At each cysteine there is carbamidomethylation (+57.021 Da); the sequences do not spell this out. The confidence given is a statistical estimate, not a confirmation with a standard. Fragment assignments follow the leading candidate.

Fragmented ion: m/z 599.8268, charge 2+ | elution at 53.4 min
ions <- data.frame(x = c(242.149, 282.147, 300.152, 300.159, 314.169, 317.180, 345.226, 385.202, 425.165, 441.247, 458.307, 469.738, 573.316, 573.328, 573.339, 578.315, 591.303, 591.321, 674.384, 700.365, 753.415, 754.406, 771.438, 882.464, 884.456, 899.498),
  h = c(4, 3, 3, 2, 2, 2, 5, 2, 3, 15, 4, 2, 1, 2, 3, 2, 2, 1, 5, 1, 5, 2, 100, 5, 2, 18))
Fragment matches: 345.226: y3 +VAR, 458.307: y4 +L, 573.339: y5 +D, 674.384: y6 +T, 771.438: y7 +P, 899.498: y8 +Q, 300.152: b3 +GEI, 754.406: y7-NH3, 882.464: y8-NH3, 441.247: y8-H2O²⁺, 282.147: b3-H2O, 242.149: internal IQ
Suggested sequence: GEIQPTDLVAR, firm
Molecular formula: C51H87N15O18; Monoisotopic mass: 1197.6354 Da; Explained intensity: 85%; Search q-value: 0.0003; Measured neutral mass: 1197.639 Da; Stretches of unproven order: G1-I3, V9-R11

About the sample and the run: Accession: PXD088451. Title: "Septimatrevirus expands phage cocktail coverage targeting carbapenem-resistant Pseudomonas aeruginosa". Digestion of the proteins employed trypsin. Instrument used: timsTOF HT.